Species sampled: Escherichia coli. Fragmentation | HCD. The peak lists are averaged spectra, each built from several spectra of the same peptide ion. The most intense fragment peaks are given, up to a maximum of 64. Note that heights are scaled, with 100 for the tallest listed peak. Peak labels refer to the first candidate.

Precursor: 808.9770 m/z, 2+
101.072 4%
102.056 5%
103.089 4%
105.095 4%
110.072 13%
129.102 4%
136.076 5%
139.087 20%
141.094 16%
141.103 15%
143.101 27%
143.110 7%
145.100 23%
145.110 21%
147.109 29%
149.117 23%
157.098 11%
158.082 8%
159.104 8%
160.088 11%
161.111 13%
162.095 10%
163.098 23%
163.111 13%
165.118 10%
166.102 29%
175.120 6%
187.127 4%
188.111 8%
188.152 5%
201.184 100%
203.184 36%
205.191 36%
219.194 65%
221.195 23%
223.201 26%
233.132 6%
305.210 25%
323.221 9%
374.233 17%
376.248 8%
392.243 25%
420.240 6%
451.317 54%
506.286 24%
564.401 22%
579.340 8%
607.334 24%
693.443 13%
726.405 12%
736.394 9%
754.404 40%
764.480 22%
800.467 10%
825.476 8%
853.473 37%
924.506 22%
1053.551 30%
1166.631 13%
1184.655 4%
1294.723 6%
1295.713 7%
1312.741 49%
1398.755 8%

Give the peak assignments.
y1 +K[iTRAQ8plex] (451.317), y2 +L (564.401), y3 +E (693.443), y4 +A (764.480), b1 +[iTRAQ8plex]-S (392.243), b2 +N (506.286), b3 +T (607.334), b4 +F (754.404), b5 +V (853.473), b6 +A (924.506), b7 +E (1053.551), b8 +L (1166.631), y4-17^2 (374.233), b4-18 (736.394), a3 (579.340), a4 (726.405), a5 (825.476), precursor-17^2 (800.467), Imm-E (102.056), cleaved tag (305.210)

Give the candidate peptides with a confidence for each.
1. [iTRAQ8plex]-SNTFVAELK[iTRAQ8plex] (prob. 99%)

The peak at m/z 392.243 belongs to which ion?
At m/z 392.243 the ion is b1, which denotes the first residue (S), charge 1+.

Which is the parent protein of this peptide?
Malate dehydrogenase (mdh, P61889), residues 154 to 162.

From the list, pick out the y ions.
y1, y2, y3 and y4.

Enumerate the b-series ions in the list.
b1, b2, b3, b4, b5, b6, b7 and b8.